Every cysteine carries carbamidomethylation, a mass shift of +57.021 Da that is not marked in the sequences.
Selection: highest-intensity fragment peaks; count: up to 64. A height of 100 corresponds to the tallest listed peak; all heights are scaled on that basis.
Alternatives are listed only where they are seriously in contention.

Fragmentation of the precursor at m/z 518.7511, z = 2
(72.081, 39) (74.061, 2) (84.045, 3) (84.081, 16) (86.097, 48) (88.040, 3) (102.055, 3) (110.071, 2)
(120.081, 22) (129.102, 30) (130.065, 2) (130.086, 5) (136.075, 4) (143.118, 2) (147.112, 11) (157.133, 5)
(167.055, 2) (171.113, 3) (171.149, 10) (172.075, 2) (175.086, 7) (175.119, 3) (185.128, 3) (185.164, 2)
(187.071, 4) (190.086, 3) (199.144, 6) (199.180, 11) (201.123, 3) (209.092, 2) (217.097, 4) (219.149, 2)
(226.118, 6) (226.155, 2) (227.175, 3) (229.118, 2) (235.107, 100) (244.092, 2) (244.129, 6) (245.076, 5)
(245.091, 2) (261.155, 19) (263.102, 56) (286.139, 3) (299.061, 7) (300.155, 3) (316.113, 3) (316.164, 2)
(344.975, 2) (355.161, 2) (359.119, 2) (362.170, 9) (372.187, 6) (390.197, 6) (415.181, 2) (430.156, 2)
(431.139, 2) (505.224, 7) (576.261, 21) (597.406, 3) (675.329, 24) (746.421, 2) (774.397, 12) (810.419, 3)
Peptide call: DFVVADENK
Estimated probability: 99%
Chemical formula: C45H69N11O17; Theoretical neutral mass: 1035.4873 Da; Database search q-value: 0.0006; Protein match: Phosphoglycerate kinase (pgk, B5Y8I0); Protein positions: 266-274; Protein's organism: Coprothermobacter proteolyticus; Observed mass: 1035.488 Da; Stretches of unproven order: D1-F2
Explained peaks:
(72.081, 39) [V immonium] (74.061, 2) [?] (84.045, 3) [E-H2O immonium] (84.081, 16) [K-NH3 immonium] (86.097, 48) [?] (88.040, 3) [a1] (102.055, 3) [E immonium] (110.071, 2) [?]
(120.081, 22) [F immonium] (129.102, 30) [y1-H2O] (130.065, 2) [?] (130.086, 5) [y1-NH3] (136.075, 4) [?] (143.118, 2) [internal VA-CO] (147.112, 11) [y1] (157.133, 5) [?]
(167.055, 2) [?] (171.113, 3) [internal VA] (171.149, 10) [internal VV-CO] (172.075, 2) [?] (175.086, 7) [?] (175.119, 3) [?] (185.128, 3) [?] (185.164, 2) [?]
(187.071, 4) [internal AD] (190.086, 3) [?] (199.144, 6) [internal VV] (199.180, 11) [?] (201.123, 3) [?] (209.092, 2) [?] (217.097, 4) [?] (219.149, 2) [?]
(226.118, 6) [?] (226.155, 2) [?] (227.175, 3) [?] (229.118, 2) [?] (235.107, 100) [a2] (244.092, 2) [internal EN] (244.129, 6) [y2-NH3] (245.076, 5) [internal DE]
(245.091, 2) [b2-H2O] (261.155, 19) [y2] (263.102, 56) [b2] (286.139, 3) [internal VAD] (299.061, 7) [?] (300.155, 3) [?] (316.113, 3) [internal ADE] (316.164, 2) [?]
(344.975, 2) [?] (355.161, 2) [?] (359.119, 2) [internal DEN] (362.170, 9) [b3] (372.187, 6) [y3-H2O] (390.197, 6) [y3] (415.181, 2) [internal VADE] (430.156, 2) [internal ADEN]
(431.139, 2) [?] (505.224, 7) [y4] (576.261, 21) [y5] (597.406, 3) [?] (675.329, 24) [y6] (746.421, 2) [?] (774.397, 12) [y7] (810.419, 3) [?]

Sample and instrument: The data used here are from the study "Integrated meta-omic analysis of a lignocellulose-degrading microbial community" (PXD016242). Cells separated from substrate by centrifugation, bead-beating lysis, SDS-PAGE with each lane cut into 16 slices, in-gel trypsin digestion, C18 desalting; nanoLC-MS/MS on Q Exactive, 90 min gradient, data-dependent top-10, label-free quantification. Recorded for this sample: organism: SEM1b microbial consortium (Ruminiclostridium thermocellum, Coprothermobacter proteolyticus, Methanothermobacter thermautotrophicus and others); material: cells from culture; medium: spruce cellulose medium; time: 13 h. The proteins had been digested by trypsin. Fragmentation by HCD; spectra measured on Q Exactive.